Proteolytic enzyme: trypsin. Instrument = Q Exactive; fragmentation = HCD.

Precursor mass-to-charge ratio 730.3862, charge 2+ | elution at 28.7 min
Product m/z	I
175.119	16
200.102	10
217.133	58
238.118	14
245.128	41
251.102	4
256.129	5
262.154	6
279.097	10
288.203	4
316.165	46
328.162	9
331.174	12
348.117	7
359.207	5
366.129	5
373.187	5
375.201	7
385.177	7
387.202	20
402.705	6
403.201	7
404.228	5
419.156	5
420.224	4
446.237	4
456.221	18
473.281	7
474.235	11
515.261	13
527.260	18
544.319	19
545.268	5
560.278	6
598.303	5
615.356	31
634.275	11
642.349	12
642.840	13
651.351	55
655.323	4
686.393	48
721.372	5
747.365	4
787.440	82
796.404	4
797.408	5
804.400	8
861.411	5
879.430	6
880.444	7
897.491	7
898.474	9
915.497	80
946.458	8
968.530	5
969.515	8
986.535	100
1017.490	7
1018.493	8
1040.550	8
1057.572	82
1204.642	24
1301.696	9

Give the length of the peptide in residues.
A total of 15 residues.

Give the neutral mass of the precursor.
1458.758 Da = 2 × (m/z − 1.00728).

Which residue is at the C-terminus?
Residue: arginine (R).

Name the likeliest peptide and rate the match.
  GTPFAAQTAAANAIR: 0.99

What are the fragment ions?
ion	m/z
y1	175.12
internal-AQ	200.10
internal-PF-CO	217.13
b3-H2O	238.12
internal-PF	245.13
b3	256.13
y2	288.20
internal-PFA	316.17
internal-AAAN	328.16
a4	375.20
internal-PFAA	387.20
b4	403.20
a5	446.24
b5-H2O	456.22
y4	473.28
b5	474.24
internal-PFAAQ	515.26
b6-H2O	527.26
y5	544.32
b6	545.27
y6	615.36
y13-H2O^2	642.35
y13-NH3^2	642.84
y13^2	651.35
b7-H2O	655.32
y7	686.39
y8	787.44
y9-H2O	897.49
y9-NH3	898.47
y9	915.50
y10-H2O	968.53
y10-NH3	969.52
y10	986.54
y11-NH3	1040.55
y11	1057.57
y12	1204.64
y13	1301.70

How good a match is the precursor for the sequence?
Calculated m/z 730.3862 implies an error of -0.1 ppm.

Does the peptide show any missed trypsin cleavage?
There are none.

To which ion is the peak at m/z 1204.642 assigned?
At m/z 1204.642 the ion is y12, which denotes the last 12 residues (FAAQTAAANAIR), charge 1+.